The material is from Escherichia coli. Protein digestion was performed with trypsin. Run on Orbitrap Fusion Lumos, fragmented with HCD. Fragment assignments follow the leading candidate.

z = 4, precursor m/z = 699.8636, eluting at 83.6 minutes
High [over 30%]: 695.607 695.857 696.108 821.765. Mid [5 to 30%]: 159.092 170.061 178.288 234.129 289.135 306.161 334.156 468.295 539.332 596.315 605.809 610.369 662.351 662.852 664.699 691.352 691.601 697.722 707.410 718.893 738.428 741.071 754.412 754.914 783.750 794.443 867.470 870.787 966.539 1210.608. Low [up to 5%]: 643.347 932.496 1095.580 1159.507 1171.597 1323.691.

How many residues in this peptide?
A total of 24 residues.

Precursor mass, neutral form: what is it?
Neutral mass = 4 × (m/z − 1.00728) = 2795.425 Da.

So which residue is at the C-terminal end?
K = lysine.

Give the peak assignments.
immonium W at 159.09 | a2 at 306.16 | b2 at 334.16 | y4 at 468.30 | y5 at 539.33 | y11²⁺ at 605.81 | y6 at 610.37 | y12²⁺ at 662.35 | y12²⁺ 13C at 662.85 | y18³⁺ at 664.70 | prec-NH3⁴⁺ at 695.61 | prec-NH3⁴⁺ 13C at 695.86 | prec-NH3⁴⁺ 13C2 at 696.11 | y19³⁺ at 697.72 | y13²⁺ at 718.89 | y7 at 738.43 | y14²⁺ at 754.41 | y14²⁺ 13C at 754.91 | y21³⁺ at 783.75 | y22³⁺ at 821.77 | y8 at 867.47 | y23³⁺ at 870.79 | y17²⁺ at 932.50 | y9 at 966.54 | y10 at 1095.58 | b9-NH3 at 1159.51 | y11 at 1210.61 | y12 at 1323.69

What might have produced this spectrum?
WFNEEVKENLALLDEVEQAAHALK
Conf.: near certain
Next best: none in contention

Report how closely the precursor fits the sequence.
From the calculated m/z, 699.8605, an error of +4.4 ppm follows.

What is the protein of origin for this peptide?
UPF0231 protein YacL (yacL, P0A8E6), residues 27 to 50.

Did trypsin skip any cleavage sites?
The enzyme failed to cut after K7, giving a count of 1.

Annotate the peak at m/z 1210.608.
m/z: 1210.608 | Ion: y11 | Description: the last 11 residues (DEVEQAAHALK), charge 1+